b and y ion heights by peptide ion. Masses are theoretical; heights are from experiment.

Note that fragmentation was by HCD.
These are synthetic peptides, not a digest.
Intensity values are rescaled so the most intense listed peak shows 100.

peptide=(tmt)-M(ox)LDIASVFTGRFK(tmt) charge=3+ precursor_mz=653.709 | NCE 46
368.737/30 [y4++]|376.276/100 [y1]|377.206/23 [b1]|
419.261/7 [y5++]|490.290/6 [b2]|492.795/17 [y6++]|
523.344/96 [y2]|542.329/79 [y7++]|585.845/19 [y8++]|
605.317/37 [b3]|621.364/25 [y9++]|677.906/67 [y10++]|
718.401/15 [b4]|735.419/23 [y11++]|736.467/17 [y4]|
789.438/11 [b5]|791.961/11 [y12++]|837.514/17 [y5]|
876.470/9 [b6]|984.583/30 [y6]|1083.651/15 [y7]|
1170.683/26 [y8]|1241.720/30 [y9]|1354.804/7 [y10]|
1583.845/5 [b12]

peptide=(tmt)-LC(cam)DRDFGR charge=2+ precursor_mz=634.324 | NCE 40
175.119/42 [y1]|232.140/7 [y2]|325.672/6 [y5++]|
343.254/22 [b1]|379.209/100 [y3]|387.710/4 [b4++]|
445.224/15 [b5++]|463.201/2 [y7++]|494.236/35 [y4]|
503.285/11 [b2]|518.758/2 [b6++]|547.269/14 [b7++]|
618.312/46 [b3]|650.337/12 [y5]|774.413/7 [b4]|
889.440/20 [b5]|925.394/1 [y7]|1036.508/3 [b6]

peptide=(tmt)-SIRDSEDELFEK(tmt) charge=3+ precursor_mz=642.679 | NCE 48
253.163/16 [y2++]|293.697/17 [b3++]|317.202/72 [b1]|
351.211/36 [b4++]|376.276/99 [y1]|394.727/10 [b5++]|
430.286/53 [b2]|459.248/25 [b6++]|505.318/66 [y2]|
516.762/100 [b7++]|581.283/26 [b8++]|586.387/7 [b3]|
637.825/3 [b9++]|652.387/33 [y3]|701.414/10 [b4]|
765.471/7 [y4]|805.417/4 [y11++]|894.513/4 [y5]|
917.489/6 [b6]|1032.516/31 [b7]|1161.558/5 [b8]

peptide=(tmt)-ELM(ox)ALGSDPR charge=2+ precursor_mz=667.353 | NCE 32
175.119/6 [y1]|272.172/100 [y2]|359.213/4 [b1]|
472.297/3 [b2]|619.332/1 [b3]|690.369/2 [b4]|
803.453/2 [b5]|1062.534/26 [b8]

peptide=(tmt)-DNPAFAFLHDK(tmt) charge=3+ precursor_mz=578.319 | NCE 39
314.684/84 [y3++]|345.197/11 [b1]|371.226/12 [y4++]|
376.276/82 [y1]|444.761/4 [y5++]|459.240/72 [b2]|
480.279/2 [y6++]|491.303/97 [y2]|553.813/2 [y7++]|
556.293/7 [b3]|627.330/75 [b4]|628.362/100 [y3]|
637.858/2 [y9++]|741.446/19 [y4]|774.398/41 [b5]|
845.435/60 [b6]|888.514/9 [y5]|959.551/4 [y6]|
992.504/23 [b7]|1105.588/5 [b8]|1106.620/8 [y7]

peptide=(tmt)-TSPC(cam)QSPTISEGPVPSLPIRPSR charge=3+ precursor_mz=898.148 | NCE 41
175.119/36 [y1]|262.151/2 [y2]|331.218/47 [b1]|
359.204/48 [y3]|363.224/14 [y6++]|418.250/100 [b2]|
419.767/5 [y7++]|511.809/48 [y9++]|515.305/7 [y4]|
561.343/2 [y10++]|609.870/4 [y11++]|628.389/2 [y5]|
638.380/26 [y12++]|675.333/51 [b4]|702.902/2 [y13++]|
725.442/15 [y6]|746.418/5 [y14++]|802.960/2 [y15++]|
803.392/67 [b5]|838.526/3 [y7]|890.424/81 [b6]|
902.010/6 [y17++]|925.558/4 [y8]|945.526/6 [y18++]|
1009.555/1 [y19++]|1022.611/25 [y9]|1088.524/23 [b8]|
1121.679/2 [y10]|1138.097/5 [y21++]|1181.613/3 [y22++]|
1218.732/4 [y11]|1275.753/7 [y12]|1288.641/4 [b10]|
1417.683/4 [b11]|1491.828/3 [y14]

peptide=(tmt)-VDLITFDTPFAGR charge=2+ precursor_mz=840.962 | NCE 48
175.119/20 [y1]|232.140/7 [y2]|303.178/6 [y3]|
329.239/16 [b1]|444.266/100 [b2]|450.246/2 [y4]|
547.299/15 [y5]|557.350/31 [b3]|648.346/21 [y6]|
670.434/16 [b4]|771.481/6 [b5]|1011.489/1 [y9]|
1033.577/5 [b7]|1237.658/2 [y11]

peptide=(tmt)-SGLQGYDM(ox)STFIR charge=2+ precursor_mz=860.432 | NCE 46
175.119/100 [y1]|288.203/14 [y2]|317.202/44 [b1]|
374.224/76 [b2]|435.271/32 [y3]|487.308/64 [b3]|
536.319/40 [y4]|615.366/53 [b4]|623.351/20 [y5]|
672.388/46 [b5]|835.451/11 [b6]|950.478/37 [b7]

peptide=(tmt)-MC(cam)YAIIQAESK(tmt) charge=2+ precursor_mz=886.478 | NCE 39
361.211/49 [b1]|376.276/33 [y1]|463.308/58 [y2]|
521.241/52 [b2]|592.350/23 [y3]|663.387/35 [y4]|
684.305/49 [b3]|755.342/100 [b4]|791.446/31 [y5]|
868.426/71 [b5]|904.530/36 [y6]|981.510/29 [b6]|
1017.614/13 [y7]|1088.651/11 [y8]|1109.568/18 [b7]|
1180.606/8 [b8]|1251.715/5 [y9]|1309.648/6 [b9]|
1396.680/2 [b10]|1411.745/6 [y10]

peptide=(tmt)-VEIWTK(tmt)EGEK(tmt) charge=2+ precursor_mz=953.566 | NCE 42
329.239/37 [b1]|376.276/25 [y1]|458.281/100 [b2]|
505.318/4 [y2]|562.340/20 [y3]|571.365/32 [b3]|
668.387/2 [y7++]|691.382/13 [y4]|757.445/12 [b4]|
789.451/2 [y9++]|858.492/6 [b5]|1048.640/5 [y5]|
1149.688/8 [y6]|1215.750/3 [b6]|1335.767/4 [y7]|
1344.793/4 [b7]

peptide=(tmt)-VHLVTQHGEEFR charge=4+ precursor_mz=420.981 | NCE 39
175.119/19 [y1]|233.652/24 [b2++]|290.194/16 [b3++]|
322.187/41 [y2]|329.239/80 [b1]|339.729/6 [b4++]|
387.680/21 [y6++]|390.252/4 [b5++]|451.230/13 [y3]|
454.282/2 [b6++]|466.298/100 [b2]|502.233/4 [y8++]|
551.767/1 [y9++]|579.382/15 [b3]|580.273/9 [y4]|
637.294/56 [y5]|678.450/3 [b4]|774.353/22 [y6]|
779.498/2 [b5]|902.411/4 [y7]|1003.459/4 [y8]

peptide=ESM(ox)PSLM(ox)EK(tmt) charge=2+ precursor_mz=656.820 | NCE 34
217.082/2 [b2]|364.117/10 [b3]|376.276/18 [y1]|
383.223/7 [y4++]|426.739/2 [y5++]|475.265/100 [y6++]|
505.318/24 [y2]|548.783/10 [y7++]|652.354/35 [y3]|
765.438/12 [y4]|852.470/11 [y5]|949.523/46 [y6]

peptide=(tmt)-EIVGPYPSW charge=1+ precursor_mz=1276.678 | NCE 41
205.097/4 [y1]|292.129/11 [y2]|359.213/100 [b1]|
389.182/6 [y3]|472.297/49 [b2]|571.365/16 [b3]|
628.387/16 [b4]|725.440/1 [b5]

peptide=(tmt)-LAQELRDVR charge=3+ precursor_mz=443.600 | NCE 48
175.119/57 [y1]|274.187/100 [y2]|329.703/4 [y5++]|
343.254/36 [b1]|389.214/6 [y3]|414.291/27 [b2]|
470.793/1 [b6++]|542.350/9 [b3]|671.393/4 [b4]